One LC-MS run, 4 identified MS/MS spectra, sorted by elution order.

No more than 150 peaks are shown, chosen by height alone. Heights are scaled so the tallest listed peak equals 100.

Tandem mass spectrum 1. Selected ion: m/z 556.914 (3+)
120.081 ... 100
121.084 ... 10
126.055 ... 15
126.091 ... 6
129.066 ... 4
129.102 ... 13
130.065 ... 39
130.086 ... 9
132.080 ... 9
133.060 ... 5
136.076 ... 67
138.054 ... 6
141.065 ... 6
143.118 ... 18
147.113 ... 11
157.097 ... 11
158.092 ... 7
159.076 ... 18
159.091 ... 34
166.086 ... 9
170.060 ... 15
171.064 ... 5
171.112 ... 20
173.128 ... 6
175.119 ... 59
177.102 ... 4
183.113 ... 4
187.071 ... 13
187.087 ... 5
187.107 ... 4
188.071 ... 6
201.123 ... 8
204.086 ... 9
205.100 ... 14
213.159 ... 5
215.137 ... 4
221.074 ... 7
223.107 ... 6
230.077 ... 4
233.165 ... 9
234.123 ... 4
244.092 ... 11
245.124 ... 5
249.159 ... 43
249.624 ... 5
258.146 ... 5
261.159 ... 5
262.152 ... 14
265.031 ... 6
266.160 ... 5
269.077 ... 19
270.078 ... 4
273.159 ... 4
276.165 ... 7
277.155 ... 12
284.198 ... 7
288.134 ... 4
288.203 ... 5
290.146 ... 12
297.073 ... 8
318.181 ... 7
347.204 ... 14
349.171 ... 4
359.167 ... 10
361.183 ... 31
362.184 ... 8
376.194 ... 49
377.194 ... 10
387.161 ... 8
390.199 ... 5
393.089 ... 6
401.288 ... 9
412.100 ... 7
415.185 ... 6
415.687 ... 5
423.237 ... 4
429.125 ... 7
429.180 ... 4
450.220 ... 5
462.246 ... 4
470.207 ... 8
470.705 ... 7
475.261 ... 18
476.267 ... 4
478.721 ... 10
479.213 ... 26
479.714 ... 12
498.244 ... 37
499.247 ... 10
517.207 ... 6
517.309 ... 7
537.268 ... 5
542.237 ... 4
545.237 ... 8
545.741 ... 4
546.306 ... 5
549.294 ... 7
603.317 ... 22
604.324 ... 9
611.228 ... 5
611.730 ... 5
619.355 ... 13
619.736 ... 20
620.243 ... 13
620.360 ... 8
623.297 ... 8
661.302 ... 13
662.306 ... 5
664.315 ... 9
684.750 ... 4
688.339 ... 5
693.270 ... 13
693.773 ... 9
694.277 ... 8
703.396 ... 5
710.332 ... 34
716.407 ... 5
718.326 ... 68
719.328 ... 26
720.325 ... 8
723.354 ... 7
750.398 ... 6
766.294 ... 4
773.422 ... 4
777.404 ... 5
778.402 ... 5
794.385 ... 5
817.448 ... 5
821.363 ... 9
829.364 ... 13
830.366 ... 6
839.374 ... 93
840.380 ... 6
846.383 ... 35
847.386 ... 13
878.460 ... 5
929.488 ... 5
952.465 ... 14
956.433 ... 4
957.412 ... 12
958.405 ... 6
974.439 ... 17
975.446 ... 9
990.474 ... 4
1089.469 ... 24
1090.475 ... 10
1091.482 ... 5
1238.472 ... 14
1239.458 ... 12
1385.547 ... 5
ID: LGIFC[+45.9877]DQQGYHADR
Estimated probability: 90%
Observed mass: 1667.720 Da
Ions assigned: 120.081 Imm-F, 121.084 Imm-F iso1, 136.076 Imm-Y, 143.118 a2, 158.092 y1-NH3, 159.076 internal AD-CO, 171.112 b2, 175.119 y1, 187.071 internal AD, 233.165 internal IF-CO, 244.092 internal DQ, 249.624 y4++, 261.159 internal IF, 265.031 internal C[+45.9877]D, 269.077 internal FC[+45.9877]-CO, 270.078 internal FC[+45.9877]-CO iso1, 284.198 b3, 290.146 y2, 297.073 internal FC[+45.9877], 318.181 internal GIF, 361.183 y3, 362.184 y3 iso1, 393.089 internal C[+45.9877]DQ, 412.100 internal FC[+45.9877]D, 415.185 y7-NH3++, 415.687 y7-NH3++ iso1, 478.721 y8-H2O++, 479.213 y8-NH3++, 479.714 y8-NH3++ iso1, 498.244 y4, 499.247 y4 iso1, 545.237 y9++, 545.741 y9++ iso1, 611.228 y10-NH3++, 611.730 y10-NH3++ iso1, 619.736 y10++, 620.243 y10++ iso1, 661.302 y5, 662.306 y5 iso1, 684.750 y11-NH3++, 693.270 y11++, 693.773 y11++ iso1, 694.277 y11++ iso2, 718.326 y6, 719.328 y6 iso1, 829.364 y7-NH3, 830.366 y7-NH3 iso1, 846.383 y7, 847.386 y7 iso1, 956.433 y8-H2O, 957.412 y8-NH3, 974.439 y8, 975.446 y8 iso1, 1089.469 y9, 1090.475 y9 iso1, 1091.482 y9 iso2, 1238.472 y10, 1385.547 y11

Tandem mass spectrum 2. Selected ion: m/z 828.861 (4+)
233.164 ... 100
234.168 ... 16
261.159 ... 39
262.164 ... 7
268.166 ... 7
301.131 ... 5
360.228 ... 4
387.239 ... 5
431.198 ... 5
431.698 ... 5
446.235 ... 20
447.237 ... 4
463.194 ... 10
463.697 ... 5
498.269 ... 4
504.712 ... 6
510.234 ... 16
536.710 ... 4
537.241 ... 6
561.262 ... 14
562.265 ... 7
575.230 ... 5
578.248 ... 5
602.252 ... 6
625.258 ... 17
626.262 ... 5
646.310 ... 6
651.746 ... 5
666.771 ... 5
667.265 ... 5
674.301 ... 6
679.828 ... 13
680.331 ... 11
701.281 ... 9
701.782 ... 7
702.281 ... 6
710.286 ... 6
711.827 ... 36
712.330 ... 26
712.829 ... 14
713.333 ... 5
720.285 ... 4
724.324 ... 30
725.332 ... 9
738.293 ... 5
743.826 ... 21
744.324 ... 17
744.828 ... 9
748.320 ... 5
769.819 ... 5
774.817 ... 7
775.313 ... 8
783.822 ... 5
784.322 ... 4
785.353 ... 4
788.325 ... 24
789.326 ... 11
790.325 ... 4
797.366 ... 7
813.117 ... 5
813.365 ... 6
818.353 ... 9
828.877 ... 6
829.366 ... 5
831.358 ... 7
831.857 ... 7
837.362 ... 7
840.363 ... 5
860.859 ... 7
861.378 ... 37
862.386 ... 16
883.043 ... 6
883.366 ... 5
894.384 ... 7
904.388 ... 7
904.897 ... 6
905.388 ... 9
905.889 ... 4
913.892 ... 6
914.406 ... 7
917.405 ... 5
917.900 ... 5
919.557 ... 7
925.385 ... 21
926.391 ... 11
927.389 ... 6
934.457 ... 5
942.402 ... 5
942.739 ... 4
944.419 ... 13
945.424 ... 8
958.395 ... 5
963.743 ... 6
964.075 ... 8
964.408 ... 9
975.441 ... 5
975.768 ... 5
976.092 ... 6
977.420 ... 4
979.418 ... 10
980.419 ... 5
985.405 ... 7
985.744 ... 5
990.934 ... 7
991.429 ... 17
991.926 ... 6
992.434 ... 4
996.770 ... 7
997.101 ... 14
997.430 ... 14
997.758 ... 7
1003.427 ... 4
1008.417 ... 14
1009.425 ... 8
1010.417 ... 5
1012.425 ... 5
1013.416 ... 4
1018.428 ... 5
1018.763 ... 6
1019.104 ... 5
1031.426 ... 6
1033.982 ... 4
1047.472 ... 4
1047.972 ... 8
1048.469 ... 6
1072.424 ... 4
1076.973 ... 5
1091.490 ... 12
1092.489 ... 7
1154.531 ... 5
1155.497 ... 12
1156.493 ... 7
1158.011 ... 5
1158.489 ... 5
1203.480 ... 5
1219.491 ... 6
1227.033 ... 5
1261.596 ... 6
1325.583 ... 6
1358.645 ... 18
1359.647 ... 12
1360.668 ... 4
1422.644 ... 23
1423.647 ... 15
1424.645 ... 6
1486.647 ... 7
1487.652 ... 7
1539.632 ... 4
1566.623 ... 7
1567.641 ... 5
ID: FIVNEGHHYGHGDESFPGLFM(ox)HYDTSM(ox)R
Estimated probability: 99%
Observed mass: 3311.415 Da
Ions assigned: 233.164 a2, 234.168 a2 iso1, 261.159 b2, 262.164 b2 iso1, 268.166 internal PGL, 360.228 b3, 431.198 b11+++, 446.235 y4-CH4SO, 447.237 y4-CH4SO iso1, 463.194 y7++, 463.697 y7++ iso1, 504.712 y8-CH4SO++, 510.234 y4, 536.710 y8++, 561.262 y5-CH4SO, 562.265 internal PGLFM(ox), 625.258 y5, 626.262 y5 iso1, 646.310 b11++, 711.827 y12-CH4SO++, 712.330 y12-CH4SO++ iso1, 712.829 y12-CH4SO++ iso2, 713.333 y12-CH4SO++ iso3, 724.324 y6-CH4SO, 725.332 y6-CH4SO iso1, 743.826 y12++, 744.324 y12++ iso1, 744.828 y12++ iso2, 788.325 y6, 789.326 y6 iso1, 790.325 y6 iso2, 828.877 y14-CH4SO++, 831.358 b15-H2O++, 831.857 b15-H2O++ iso1, 840.363 b15++, 860.859 y14++, 861.378 y7-CH4SO, 862.386 y7-CH4SO iso1, 905.388 b16-NH3++, 905.889 b16-NH3++ iso1, 913.892 b16++, 925.385 y7, 926.391 y7 iso1, 927.389 y7 iso2, 934.457 b8, 990.934 b18++, 991.429 b18++ iso1, 991.926 b18++ iso2, 992.434 b18++ iso3, 1008.417 y8-CH4SO, 1009.425 y8-CH4SO iso1, 1047.472 b19++, 1047.972 b19++ iso1, 1048.469 b19++ iso2, 1072.424 y8, 1154.531 b10, 1219.491 y9, 1422.644 y12-CH4SO, 1423.647 y12-CH4SO iso1, 1424.645 y12-CH4SO iso2, 1486.647 y12, 1487.652 y12 iso1

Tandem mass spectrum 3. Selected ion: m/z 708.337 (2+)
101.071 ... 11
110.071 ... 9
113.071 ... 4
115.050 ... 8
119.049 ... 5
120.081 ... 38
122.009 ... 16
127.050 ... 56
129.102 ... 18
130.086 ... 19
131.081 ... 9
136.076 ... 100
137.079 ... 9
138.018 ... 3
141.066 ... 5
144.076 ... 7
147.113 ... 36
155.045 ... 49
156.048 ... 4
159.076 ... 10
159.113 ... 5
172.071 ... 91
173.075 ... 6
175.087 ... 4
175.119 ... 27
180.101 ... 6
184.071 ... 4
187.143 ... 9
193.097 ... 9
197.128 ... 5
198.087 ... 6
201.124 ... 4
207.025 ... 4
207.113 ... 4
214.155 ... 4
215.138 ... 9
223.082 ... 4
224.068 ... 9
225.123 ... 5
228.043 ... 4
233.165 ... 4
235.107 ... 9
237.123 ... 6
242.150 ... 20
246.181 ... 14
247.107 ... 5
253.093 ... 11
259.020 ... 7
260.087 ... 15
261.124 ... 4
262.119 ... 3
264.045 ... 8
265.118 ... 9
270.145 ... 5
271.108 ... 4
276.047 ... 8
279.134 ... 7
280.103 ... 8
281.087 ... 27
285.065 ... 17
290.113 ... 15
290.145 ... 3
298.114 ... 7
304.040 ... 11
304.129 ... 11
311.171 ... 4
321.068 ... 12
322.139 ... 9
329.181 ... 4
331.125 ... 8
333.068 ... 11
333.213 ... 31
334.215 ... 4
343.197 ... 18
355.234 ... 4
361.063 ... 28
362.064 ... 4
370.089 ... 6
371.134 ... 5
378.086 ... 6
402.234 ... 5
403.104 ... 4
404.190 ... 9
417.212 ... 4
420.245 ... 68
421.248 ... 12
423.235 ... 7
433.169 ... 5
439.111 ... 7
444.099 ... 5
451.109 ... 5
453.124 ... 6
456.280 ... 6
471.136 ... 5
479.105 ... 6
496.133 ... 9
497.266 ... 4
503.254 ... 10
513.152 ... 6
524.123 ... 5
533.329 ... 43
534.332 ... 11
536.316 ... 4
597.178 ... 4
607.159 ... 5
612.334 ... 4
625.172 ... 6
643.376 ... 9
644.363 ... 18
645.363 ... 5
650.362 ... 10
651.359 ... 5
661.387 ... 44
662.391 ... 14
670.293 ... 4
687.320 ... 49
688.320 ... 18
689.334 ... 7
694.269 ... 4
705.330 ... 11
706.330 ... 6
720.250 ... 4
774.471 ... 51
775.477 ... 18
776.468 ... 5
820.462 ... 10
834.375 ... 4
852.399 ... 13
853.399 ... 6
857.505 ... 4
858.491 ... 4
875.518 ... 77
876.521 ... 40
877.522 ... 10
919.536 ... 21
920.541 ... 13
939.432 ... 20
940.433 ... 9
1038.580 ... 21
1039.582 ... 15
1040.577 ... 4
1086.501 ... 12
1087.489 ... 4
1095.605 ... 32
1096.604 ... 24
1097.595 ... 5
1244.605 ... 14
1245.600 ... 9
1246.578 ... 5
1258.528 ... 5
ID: GNC[+45.9877]GYTLQLSSVK
Estimated probability: 90%
Observed mass: 1414.659 Da
Ions assigned: 101.071 Imm-Q, 129.102 y1-H2O, 130.086 y1-NH3, 136.076 Imm-Y, 137.079 Imm-Y iso1, 144.076 a2, 147.113 y1, 155.045 b2-NH3, 156.048 b2-NH3 iso1, 172.071 b2, 173.075 b2 iso1, 187.143 internal TL-CO, 197.128 internal TL-H2O, 201.124 internal LS, 207.025 internal C[+45.9877]G, 214.155 internal LQ-CO, 215.138 internal TL, 237.123 internal YT-CO, 242.150 internal LQ, 246.181 y2, 247.107 internal YT-H2O, 264.045 internal NC[+45.9877], 265.118 internal YT, 304.040 b3-NH3, 304.129 internal GYT-H2O, 311.171 internal QLS-H2O, 321.068 b3, 322.139 internal GYT, 329.181 internal QLS, 333.213 y3, 334.215 y3 iso1, 343.197 internal TLQ, 355.234 internal LQL, 361.063 b4-NH3, 362.064 b4-NH3 iso1, 370.089 internal C[+45.9877]GY, 378.086 b4, 402.234 y4-H2O, 420.245 y4, 421.248 y4 iso1, 456.280 internal TLQL, 471.136 internal C[+45.9877]GYT, 524.123 b5-NH3, 533.329 y5, 534.332 y5 iso1, 625.172 b6-NH3, 643.376 y6-H2O, 644.363 y6-NH3, 645.363 y6-NH3 iso1, 661.387 y6, 662.391 y6 iso1, 774.471 y7, 775.477 y7 iso1, 857.505 y8-H2O, 858.491 y8-NH3, 875.518 y8, 876.521 y8 iso1, 877.522 y8 iso2, 1038.580 y9, 1039.582 y9 iso1, 1040.577 y9 iso2, 1095.605 y10, 1096.604 y10 iso1, 1244.605 y11, 1245.600 y11 iso1

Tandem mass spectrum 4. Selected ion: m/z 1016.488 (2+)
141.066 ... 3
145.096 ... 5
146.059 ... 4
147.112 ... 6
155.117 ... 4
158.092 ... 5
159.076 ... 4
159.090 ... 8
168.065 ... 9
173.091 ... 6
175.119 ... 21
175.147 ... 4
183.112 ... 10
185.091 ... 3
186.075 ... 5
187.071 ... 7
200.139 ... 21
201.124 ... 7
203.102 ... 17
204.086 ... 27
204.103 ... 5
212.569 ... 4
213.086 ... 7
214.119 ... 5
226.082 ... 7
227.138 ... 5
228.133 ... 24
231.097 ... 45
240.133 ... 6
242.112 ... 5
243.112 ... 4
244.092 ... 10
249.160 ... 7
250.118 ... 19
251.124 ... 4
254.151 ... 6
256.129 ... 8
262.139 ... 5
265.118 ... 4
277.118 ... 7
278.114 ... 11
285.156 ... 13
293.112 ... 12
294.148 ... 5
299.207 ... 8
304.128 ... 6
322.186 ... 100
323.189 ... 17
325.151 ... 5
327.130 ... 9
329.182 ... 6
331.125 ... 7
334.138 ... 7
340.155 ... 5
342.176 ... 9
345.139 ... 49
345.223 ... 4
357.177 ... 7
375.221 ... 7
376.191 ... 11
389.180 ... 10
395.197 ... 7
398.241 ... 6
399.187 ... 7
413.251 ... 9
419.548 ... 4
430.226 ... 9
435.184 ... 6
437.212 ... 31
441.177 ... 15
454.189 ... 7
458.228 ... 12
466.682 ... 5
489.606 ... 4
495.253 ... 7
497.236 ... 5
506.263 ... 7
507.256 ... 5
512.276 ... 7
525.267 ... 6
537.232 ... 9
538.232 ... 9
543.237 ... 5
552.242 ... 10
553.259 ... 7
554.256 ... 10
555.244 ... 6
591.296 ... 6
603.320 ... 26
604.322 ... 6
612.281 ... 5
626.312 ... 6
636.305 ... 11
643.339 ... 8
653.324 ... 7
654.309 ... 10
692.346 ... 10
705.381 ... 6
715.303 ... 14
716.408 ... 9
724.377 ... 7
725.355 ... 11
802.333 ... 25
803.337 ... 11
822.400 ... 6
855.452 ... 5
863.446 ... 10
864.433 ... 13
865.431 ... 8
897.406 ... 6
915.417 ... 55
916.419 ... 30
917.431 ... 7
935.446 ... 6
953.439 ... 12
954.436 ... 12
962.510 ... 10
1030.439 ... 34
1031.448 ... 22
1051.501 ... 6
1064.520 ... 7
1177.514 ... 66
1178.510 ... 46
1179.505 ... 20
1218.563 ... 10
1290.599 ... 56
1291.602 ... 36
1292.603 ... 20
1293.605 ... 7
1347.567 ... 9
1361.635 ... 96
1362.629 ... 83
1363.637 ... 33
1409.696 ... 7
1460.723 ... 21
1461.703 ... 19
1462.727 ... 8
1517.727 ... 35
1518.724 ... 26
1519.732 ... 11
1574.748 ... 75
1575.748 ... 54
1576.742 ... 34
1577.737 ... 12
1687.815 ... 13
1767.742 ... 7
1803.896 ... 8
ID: TENLGGVALFDLSYDDFR
Estimated probability: 99%
Observed mass: 2030.961 Da
Ions assigned: 158.092 y1-NH3, 175.119 y1, 183.112 internal LS-H2O, 200.139 internal NL-CO, 201.124 internal LS, 203.102 a2, 204.103 a2 iso1, 213.086 b2-H2O, 214.119 internal GGV, 226.082 internal EN-H2O, 228.133 internal NL, 231.097 b2, 244.092 internal EN, 285.156 internal NLG, 322.186 y2, 323.189 y2 iso1, 327.130 b3-H2O, 342.176 internal NLGG, 345.139 b3, 357.177 internal ENL, 430.226 a4, 437.212 y3, 458.228 b4, 497.236 b5-H2O, 552.242 y4, 554.256 b6-H2O, 555.244 b6-NH3, 653.324 b7-H2O, 654.309 b7-NH3, 715.303 y5, 802.333 y6, 803.337 y6 iso1, 855.452 b9, 897.406 y7-H2O, 915.417 y7, 916.419 y7 iso1, 1030.439 y8, 1031.448 y8 iso1, 1177.514 y9, 1178.510 y9 iso1, 1179.505 y9 iso2, 1290.599 y10, 1291.602 y10 iso1, 1292.603 y10 iso2, 1293.605 y10 iso3, 1361.635 y11, 1362.629 y11 iso1, 1363.637 y11 iso2, 1462.727 b14-H2O, 1517.727 y13, 1518.724 y13 iso1, 1519.732 y13 iso2, 1574.748 y14, 1575.748 y14 iso1, 1576.742 y14 iso2, 1577.737 y14 iso3, 1687.815 y15

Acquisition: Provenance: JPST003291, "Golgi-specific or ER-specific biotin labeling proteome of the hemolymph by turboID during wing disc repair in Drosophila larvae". In terms of species, the sample is from Drosophila melanogaster. Cleavage enzyme: trypsin. The mass spectrometer used was Q Exactive, with HCD as the fragmentation method.